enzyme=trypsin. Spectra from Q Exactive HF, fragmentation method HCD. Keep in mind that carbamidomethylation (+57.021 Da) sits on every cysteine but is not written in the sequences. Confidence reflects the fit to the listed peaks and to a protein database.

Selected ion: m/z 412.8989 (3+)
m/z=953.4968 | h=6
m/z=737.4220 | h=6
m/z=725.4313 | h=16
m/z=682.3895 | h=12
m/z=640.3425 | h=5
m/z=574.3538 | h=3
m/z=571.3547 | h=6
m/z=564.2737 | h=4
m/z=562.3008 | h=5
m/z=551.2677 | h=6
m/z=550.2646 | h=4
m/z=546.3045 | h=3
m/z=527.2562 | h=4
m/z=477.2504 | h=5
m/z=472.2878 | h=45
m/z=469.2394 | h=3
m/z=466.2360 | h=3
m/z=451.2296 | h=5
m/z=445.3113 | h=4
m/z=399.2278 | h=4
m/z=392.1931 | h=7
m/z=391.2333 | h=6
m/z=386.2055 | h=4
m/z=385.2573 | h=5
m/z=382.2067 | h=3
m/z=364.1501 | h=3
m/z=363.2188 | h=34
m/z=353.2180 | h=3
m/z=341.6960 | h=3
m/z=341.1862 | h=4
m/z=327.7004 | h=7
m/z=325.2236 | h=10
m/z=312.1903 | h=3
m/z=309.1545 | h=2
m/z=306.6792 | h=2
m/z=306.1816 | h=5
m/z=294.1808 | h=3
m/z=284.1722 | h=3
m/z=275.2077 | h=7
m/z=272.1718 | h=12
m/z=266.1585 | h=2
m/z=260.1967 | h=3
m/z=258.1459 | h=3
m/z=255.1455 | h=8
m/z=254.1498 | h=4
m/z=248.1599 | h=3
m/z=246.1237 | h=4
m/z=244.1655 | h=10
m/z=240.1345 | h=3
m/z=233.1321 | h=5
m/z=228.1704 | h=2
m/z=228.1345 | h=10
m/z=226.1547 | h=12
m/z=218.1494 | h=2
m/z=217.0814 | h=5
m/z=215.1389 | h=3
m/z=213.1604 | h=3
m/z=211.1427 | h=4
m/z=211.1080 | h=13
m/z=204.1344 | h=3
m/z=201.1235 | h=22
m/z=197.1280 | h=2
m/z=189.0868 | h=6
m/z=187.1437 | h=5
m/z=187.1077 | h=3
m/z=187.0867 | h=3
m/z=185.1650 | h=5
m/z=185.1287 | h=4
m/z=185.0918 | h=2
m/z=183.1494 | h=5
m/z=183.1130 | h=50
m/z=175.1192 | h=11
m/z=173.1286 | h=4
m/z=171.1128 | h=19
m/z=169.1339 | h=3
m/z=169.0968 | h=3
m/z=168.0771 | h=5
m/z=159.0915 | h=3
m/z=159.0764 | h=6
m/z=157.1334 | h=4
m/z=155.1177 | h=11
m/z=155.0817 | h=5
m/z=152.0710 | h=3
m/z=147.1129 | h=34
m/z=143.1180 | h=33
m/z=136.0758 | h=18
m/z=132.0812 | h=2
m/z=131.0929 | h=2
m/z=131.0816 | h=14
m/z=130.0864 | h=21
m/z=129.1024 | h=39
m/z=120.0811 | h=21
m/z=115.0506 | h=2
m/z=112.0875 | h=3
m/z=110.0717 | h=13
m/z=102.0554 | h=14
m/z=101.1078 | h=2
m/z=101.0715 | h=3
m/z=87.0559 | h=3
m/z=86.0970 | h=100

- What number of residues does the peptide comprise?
  Residue count: 11.

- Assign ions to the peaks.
  147.1129	y1 +K
275.2077	y2 +K
445.3113	y4 +AV
574.3538	y5 +E
737.4220	y6 +Y
953.4968	y8 +SE
477.2504	y8++
562.3008	y10++ +GL
171.1128	b2 +LG
129.1024	y1-H2O
130.0864	y1-NH3
353.2180	b4-H2O
143.1180	a2
240.1345	internal GLS-H2O
258.1459	internal GLS
364.1501	internal YEA
86.0970	imm(L/I)
101.1078	imm(K)
102.0554	imm(E)
136.0758	imm(Y)

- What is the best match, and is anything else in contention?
  * LGLSEYEAVKK (confidence 99%)

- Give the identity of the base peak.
  The ion imm(L/I) accounts for m/z 86.0970: the immonium ion of leucine or isoleucine.

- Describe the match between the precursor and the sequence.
  The calculated m/z is 412.8993, so the error is -1.0 ppm.